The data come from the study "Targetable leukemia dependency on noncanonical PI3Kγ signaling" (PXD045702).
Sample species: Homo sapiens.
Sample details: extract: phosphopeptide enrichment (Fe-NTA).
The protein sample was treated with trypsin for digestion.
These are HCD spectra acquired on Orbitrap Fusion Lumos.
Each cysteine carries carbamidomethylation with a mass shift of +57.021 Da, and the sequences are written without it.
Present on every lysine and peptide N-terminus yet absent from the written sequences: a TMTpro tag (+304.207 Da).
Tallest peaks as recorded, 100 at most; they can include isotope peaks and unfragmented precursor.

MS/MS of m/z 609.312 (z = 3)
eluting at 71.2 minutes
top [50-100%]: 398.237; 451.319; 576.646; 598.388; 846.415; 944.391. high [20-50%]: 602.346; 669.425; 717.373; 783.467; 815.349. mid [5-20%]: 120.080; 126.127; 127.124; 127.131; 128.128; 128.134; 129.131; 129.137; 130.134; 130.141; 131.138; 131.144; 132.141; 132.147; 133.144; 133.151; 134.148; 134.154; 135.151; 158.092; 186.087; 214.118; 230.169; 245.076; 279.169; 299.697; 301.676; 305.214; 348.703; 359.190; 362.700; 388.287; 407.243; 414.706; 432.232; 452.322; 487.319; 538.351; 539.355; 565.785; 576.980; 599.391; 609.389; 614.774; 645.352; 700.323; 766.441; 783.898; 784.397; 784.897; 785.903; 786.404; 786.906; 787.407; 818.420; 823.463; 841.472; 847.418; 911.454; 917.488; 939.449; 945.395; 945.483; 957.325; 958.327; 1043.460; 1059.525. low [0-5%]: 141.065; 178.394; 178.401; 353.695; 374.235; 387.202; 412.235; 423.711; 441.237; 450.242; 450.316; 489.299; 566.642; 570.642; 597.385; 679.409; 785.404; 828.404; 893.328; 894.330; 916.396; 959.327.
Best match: S[Phospho]LDDEVNAFK - confident
PTMs: phosphorylation on S1
Elemental formula: C65[13C]14H127N14[15N]4O28P
Theoretical neutral mass: 1824.9156 Da
Share of listed intensity explained: 64%
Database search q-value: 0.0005
From protein: Septin-6 (SEPTIN6, Q14141)
Location: 388-397
Organism: Homo sapiens
Residues whose order the peaks leave open: S1-D3
Ion assignments:
| m/z | ion |
|---|---|
| 451.319 | y1+ |
| 598.388 | y2+ |
| 299.697 | y2++ |
| 669.425 | y3+ |
| 783.467 | y4+ |
| 700.323 | b3+ |
| 815.349 | b4+ |
| 944.391 | b5+ |
| 1043.460 | b6+ |
| 766.441 | y4-NH3+ |
| 487.319 | b2-H3PO4+ |
| 602.346 | b3-H3PO4+ |
| 717.373 | b4-H3PO4+ |
| 846.415 | b5-H3PO4+ |
| 945.483 | b6-H3PO4+ |
| 1059.525 | b7-H3PO4+ |
| 916.396 | a5+ |
| 158.092 | NA-CO internal |
| 186.087 | NA internal |
| 214.118 | VN internal |
| 245.076 | DE internal |
| 120.080 | Imm-F |
| 305.214 | cleaved tag |
| 126.127 | tag reporter |
| 127.124 | tag reporter |
| 127.131 | tag reporter |
| 128.128 | tag reporter |
| 128.134 | tag reporter |
| 129.131 | tag reporter |
| 129.137 | tag reporter |
| 130.134 | tag reporter |
| 130.141 | tag reporter |
| 131.138 | tag reporter |
| 131.144 | tag reporter |
| 132.141 | tag reporter |
| 132.147 | tag reporter |
| 133.144 | tag reporter |
| 133.151 | tag reporter |
| 134.148 | tag reporter |
| 134.154 | tag reporter |
| 135.151 | tag reporter |
| 452.322 | y1+ isotope |
| 599.391 | y2+ isotope |
| 847.418 | b5-H3PO4+ isotope |
| 945.395 | b5+ isotope |